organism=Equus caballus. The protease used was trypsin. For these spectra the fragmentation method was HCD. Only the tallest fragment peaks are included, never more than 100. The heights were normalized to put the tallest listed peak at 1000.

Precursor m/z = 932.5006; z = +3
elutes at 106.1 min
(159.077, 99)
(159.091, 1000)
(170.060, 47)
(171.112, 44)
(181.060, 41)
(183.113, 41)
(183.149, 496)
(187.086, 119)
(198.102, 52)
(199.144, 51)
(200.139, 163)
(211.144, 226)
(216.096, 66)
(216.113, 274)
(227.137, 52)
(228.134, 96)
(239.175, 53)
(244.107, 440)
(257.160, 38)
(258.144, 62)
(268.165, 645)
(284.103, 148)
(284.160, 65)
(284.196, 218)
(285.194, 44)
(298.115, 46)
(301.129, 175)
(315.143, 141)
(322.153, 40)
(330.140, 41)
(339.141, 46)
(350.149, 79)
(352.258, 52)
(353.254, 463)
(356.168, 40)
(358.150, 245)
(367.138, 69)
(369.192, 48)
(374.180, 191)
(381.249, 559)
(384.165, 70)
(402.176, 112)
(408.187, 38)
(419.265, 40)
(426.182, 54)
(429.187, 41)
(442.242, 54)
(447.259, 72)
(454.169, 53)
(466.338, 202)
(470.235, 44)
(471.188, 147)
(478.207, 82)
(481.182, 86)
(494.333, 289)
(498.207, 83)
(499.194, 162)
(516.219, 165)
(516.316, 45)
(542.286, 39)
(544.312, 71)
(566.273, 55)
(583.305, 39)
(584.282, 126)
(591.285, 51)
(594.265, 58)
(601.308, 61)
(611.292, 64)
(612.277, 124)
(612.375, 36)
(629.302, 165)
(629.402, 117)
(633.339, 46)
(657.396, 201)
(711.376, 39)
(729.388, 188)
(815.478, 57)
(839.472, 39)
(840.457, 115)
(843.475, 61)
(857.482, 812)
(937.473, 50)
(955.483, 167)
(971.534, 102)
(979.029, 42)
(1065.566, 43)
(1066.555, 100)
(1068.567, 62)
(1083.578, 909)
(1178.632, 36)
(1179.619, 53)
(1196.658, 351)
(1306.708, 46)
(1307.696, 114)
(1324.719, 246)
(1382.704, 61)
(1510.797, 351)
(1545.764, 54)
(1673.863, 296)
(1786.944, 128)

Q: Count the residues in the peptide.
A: A total of 24 residues.

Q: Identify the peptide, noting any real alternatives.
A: SAGWNIPIGLLYWQLPEPRESLQK
Probability: 99%
Alternative assignments: none found

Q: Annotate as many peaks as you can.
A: b(2) 159.077 | W immonium 159.091 | int. IG 171.112 | int. IP-CO 183.149 | int. NI-CO 200.139 | int. IP 211.144 | b(3) 216.096 | int. GW-CO 216.113 | int. NI 228.134 | int. GW 244.107 | y(2)-H2O 257.160 | y(2)-NH3 258.144 | int. PIG 268.165 | int. IGL 284.196 | int. WN 301.129 | int. WQ 315.143 | int. YW-CO 322.153 | int. YW 350.149 | int. GWN 358.150 | a(4) 374.180 | int. IPIG 381.249 | b(4)-H2O 384.165 | b(4) 402.176 | int. AGWN 429.187 | int. GLLY 447.259 | int. PRES 470.235 | int. YWQ 478.207 | int. PIGLL 494.333 | b(5)-H2O 498.207 | b(5)-NH3 499.194 | b(5) 516.219 | a(6) 601.308 | b(6)-H2O 611.292 | b(6)-NH3 612.277 | b(6) 629.302 | int. PIGLLY 657.396 | int. PRESLQ 711.376 | y(7)-H2O 839.472 | y(7)-NH3 840.457 | y(7) 857.482 | y(16)++ 979.029 | y(9)-H2O 1065.566 | y(9)-NH3 1066.555 | y(9) 1083.578 | y(10) 1196.658 | y(11)-H2O 1306.708 | y(11)-NH3 1307.696 | y(11) 1324.719 | y(12) 1510.797 | y(13) 1673.863 | y(14) 1786.944

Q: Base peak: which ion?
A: The peak at m/z 159.091 comes from W immonium, that is, the immonium ion of tryptophan.